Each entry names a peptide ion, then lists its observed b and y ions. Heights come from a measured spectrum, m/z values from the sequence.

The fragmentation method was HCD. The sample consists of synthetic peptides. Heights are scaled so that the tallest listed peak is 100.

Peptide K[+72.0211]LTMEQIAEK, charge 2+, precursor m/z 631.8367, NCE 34
pic 147.1128 / 30 (y1+) | pic 276.1554 / 6 (y2+) | pic 314.2074 / 24 (b2+) | pic 347.1925 / 25 (y3+) | pic 415.2551 / 22 (b3+) |
pic 460.2766 / 17 (y4+) | pic 588.3351 / 9 (y5+) | pic 717.3777 / 17 (y6+) | pic 803.3968 / 3 (b6+) | pic 848.4182 / 23 (y7+) |
pic 949.4659 / 100 (y8+) | pic 1062.5499 / 25 (y9+)

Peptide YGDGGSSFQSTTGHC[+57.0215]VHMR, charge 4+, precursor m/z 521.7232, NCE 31
pic 175.1190 / 54 (y1+) | pic 221.0921 / 28 (b2+) | pic 306.1594 / 16 (y2+) | pic 333.1534 / 2 (y8+++) | pic 336.1190 / 13 (b3+) |
pic 366.8359 / 3 (y9+++) | pic 393.1405 / 4 (b4+) | pic 395.8466 / 3 (y10+++) | pic 420.1918 / 20 (y6++) | pic 443.2184 / 42 (y3+) |
pic 448.7025 / 37 (y7++) | pic 450.1619 / 3 (b5+) | pic 499.2264 / 41 (y8++) | pic 537.1940 / 7 (b6+) | pic 542.2867 / 14 (y4+) |
pic 549.7502 / 29 (y9++) | pic 593.2662 / 100 (y10++) | pic 624.2260 / 16 (b7+) | pic 657.2955 / 22 (y11++) | pic 702.3174 / 33 (y5+) |
pic 730.8297 / 11 (y12++) | pic 771.2944 / 2 (b8+) | pic 774.3458 / 10 (y13++) | pic 817.8618 / 4 (y14++) | pic 839.3763 / 11 (y6+) |
pic 846.3725 / 2 (y15++) | pic 874.8832 / 1 (y16++) | pic 896.3978 / 22 (y7+) | pic 997.4455 / 10 (y8+) | pic 1098.4932 / 3 (y9+) |
pic 1185.5251 / 6 (y10+)

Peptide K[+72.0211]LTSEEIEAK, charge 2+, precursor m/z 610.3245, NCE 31
pic 147.1128 / 39 (y1+) | pic 218.1499 / 29 (y2+) | pic 314.2074 / 31 (b2+) | pic 347.1925 / 14 (y3+) | pic 415.2551 / 20 (b3+) |
pic 437.2318 / 2 (b7++) | pic 460.2766 / 8 (y4+) | pic 501.7531 / 5 (b8++) | pic 502.2871 / 1 (b4+) | pic 589.3192 / 5 (y5+) |
pic 718.3618 / 11 (y6+) | pic 760.3723 / 2 (b6+) | pic 805.3938 / 20 (y7+) | pic 906.4415 / 100 (y8+) | pic 1019.5255 / 19 (y9+)

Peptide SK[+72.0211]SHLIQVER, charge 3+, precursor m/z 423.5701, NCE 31
pic 175.1190 / 100 (y1+) | pic 202.1186 / 11 (y3++) | pic 256.6268 / 5 (b4++) | pic 288.1554 / 17 (b2+) | pic 304.1616 / 18 (y2+) |
pic 313.1689 / 10 (b5++) | pic 322.6899 / 2 (y5++) | pic 447.7614 / 7 (y7++) | pic 512.2463 / 47 (b4+) | pic 531.2885 / 75 (y4+) |
pic 591.3355 / 18 (y9++) | pic 625.3304 / 20 (b5+) | pic 644.3726 / 38 (y5+) | pic 738.4145 / 7 (b6+) | pic 757.4567 / 20 (y6+) |
pic 866.4730 / 1 (b7+)